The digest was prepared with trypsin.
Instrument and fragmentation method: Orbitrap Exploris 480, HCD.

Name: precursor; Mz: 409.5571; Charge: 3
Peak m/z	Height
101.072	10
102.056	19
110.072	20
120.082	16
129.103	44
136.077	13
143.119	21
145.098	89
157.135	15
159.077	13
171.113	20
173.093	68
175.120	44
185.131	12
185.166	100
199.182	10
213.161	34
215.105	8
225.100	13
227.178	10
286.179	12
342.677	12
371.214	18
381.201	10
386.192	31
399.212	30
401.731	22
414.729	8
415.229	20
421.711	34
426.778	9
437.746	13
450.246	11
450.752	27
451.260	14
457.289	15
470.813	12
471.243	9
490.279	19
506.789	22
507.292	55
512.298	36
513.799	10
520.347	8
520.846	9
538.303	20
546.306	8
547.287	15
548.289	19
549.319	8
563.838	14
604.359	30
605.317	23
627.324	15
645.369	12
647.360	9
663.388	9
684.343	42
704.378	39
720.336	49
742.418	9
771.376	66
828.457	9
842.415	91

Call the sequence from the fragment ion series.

Precursor (3+) at m/z 409.5571: neutral mass 1225.649 Da.

Here is the y series, read from the C-terminus and starting from water plus a proton (19.018):
y1 175.120: +156.102 = R
y3 399.212: +224.092 = a gap consistent with H + S
y4 512.298: +113.086 = L/I
y5 627.324: +115.026 = D
y6 684.343: +57.019 = G
y7 771.376: +87.033 = S
y8 842.415: +71.039 = A
Going from the last y ion to the whole peptide (MH+): 384.24 = a stretch that the mass alone does not identify

Beginning at a proton (1.007), read the b ions from the N-terminus:
b2 173.093: +172.086 = a gap consistent with A + T
b3 286.179: +113.086 = L/I
b(n) 828.457: +542.278 = a stretch that the mass alone does not identify
From the final b ion to the whole peptide (MH+ minus water): 380.19 = a stretch that the mass alone does not identify

Across the two ladders, b 286.179 to the complement of y 842.415: 99.07 = V

The steps fix [172.086]LVASGDL[224.092]R, where a mass stands for residues that they leave open. Any L could be I.

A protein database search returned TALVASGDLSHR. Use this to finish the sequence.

172.086: TA, 172.085 by calculation
224.092: SH, 224.091 by calculation
Calculated mass 1225.641 Da; observed 1225.649 Da.

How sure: 99%
Peak annotations: imm. H at 110.072, int. VA-CO at 143.119, a2 at 145.098, int. AL-CO at 157.135, int. AS at 159.077, int. VA at 171.113, b2 at 173.093, y1 at 175.120, int. AL at 185.131, int. LV-CO at 185.166, int. LV at 213.161, int. SH at 225.100, b3 at 286.179, y6++ at 342.677, y3-H2O at 381.201, y7++ at 386.192, y3 at 399.212, y8++ at 421.711, y9++ at 471.243, y4 at 512.298, y5 at 627.324, y6 at 684.343, y7 at 771.376, b9 at 828.457, y8 at 842.415